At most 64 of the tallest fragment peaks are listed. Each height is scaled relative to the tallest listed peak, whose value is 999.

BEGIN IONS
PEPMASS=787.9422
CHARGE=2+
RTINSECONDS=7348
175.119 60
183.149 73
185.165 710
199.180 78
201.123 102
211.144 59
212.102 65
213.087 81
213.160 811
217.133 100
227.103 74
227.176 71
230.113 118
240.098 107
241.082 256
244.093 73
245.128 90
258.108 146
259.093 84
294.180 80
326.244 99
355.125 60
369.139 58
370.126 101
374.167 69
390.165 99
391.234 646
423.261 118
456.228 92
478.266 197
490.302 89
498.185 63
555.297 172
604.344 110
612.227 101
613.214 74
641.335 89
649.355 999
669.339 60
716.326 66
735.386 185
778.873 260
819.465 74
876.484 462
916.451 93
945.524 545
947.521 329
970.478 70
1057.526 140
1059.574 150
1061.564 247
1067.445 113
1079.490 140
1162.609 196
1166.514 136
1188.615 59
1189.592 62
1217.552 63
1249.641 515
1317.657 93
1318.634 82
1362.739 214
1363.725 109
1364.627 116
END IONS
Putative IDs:
1. IVISTNAGGIPEYLK | near certain, 99%
Modifications: none
Theoretical neutral mass: 1573.8716 Da
Precursor mass error: -1.1 ppm
Bonds covered: 9 of 14
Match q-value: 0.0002
From protein: Glucosyl transferase I (rfaG, O67880)
Neutral mass: 1573.870 Da
Peak labels:
649.355	y5
213.160	b2
185.165	a2
1249.641	y12
876.484	y8
947.521	y9
1061.564	y10
1362.739	y13
1162.609	y11
423.261	y3
201.123	internal-IS
326.244	b3
390.165	internal-PEY
819.465	y7
227.103	internal-PE
183.149	internal-IP-CO
374.167	internal-STNA
211.144	internal-IP
Another precursor seems to contribute: QEEENPLMNVPFK/2 at m/z 787.88, with b2 258.108, y2 294.180, y3 391.234, y4 490.302, y5 604.344, y6 735.386, y8 945.524, y9 1059.574, y10 1188.615, y11 1317.657

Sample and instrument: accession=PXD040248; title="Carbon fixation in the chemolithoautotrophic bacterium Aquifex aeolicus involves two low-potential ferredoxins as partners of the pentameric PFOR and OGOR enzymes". The sample comes from Aquifex aeolicus. Experimental condition: strain: VF5; material: cells; medium: SME mineral medium with thiosulfate under H2/CO2; time: late exponential phase; extract: total protein extract (5% SDS), S-Trap digestion. Enzymatic digestion was performed using trypsin. Fragmentation by HCD; spectra measured on Q Exactive.